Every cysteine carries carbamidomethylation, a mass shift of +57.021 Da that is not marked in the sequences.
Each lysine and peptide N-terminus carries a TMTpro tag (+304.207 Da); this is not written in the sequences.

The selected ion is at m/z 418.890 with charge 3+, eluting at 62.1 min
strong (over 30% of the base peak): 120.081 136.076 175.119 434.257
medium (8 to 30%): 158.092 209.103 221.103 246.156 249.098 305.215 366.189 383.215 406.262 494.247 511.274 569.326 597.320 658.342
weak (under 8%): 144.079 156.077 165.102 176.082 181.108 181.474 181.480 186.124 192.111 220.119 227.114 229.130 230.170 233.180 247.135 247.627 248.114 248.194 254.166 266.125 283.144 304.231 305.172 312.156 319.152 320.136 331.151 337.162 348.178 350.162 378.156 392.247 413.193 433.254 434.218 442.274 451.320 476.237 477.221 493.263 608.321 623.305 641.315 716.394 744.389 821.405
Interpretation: EYFQHAR (0.99)
Modified residues: only the fixed ones
Theoretical neutral mass: 1253.6478 Da
Backbone bonds with an ion: 6 of 6
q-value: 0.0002
Observed mass: 1253.648 Da
Matched peaks: y1 = 175.119; y2 = 246.156; y3 = 383.215; y3 2+ = 192.111; y4 = 511.274; y5 = 658.342; y5 3+ = 220.119; y6 = 821.405; b1 = 434.257; b2 = 597.320; b3 = 744.389; y1-NH3 = 158.092; y2-NH3 = 229.130; y3-NH3 = 366.189; y4-H2O = 493.263; y4-NH3 = 494.247; y4-NH3 2+ = 247.627; y5-NH3 = 641.315; a1 = 406.262; a2 = 569.326; a3 = 716.394; int. HA-CO = 181.108; int. HA = 209.103; int. QH = 266.125; int. QHA = 337.162; int. FQH = 413.193; imm(F) = 120.081; imm(Y) = 136.076; intact tag = 305.215

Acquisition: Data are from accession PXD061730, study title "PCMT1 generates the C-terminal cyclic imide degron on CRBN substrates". Species in the dataset: Homo sapiens and Mus musculus. Sample details: run type: fraction series; material: hippocampus; tmt channels: wild type and Crbn knockout mice (4 each); fraction: 4. Digestion protease: trypsin. Note that the data were acquired on Orbitrap Eclipse with HCD fragmentation.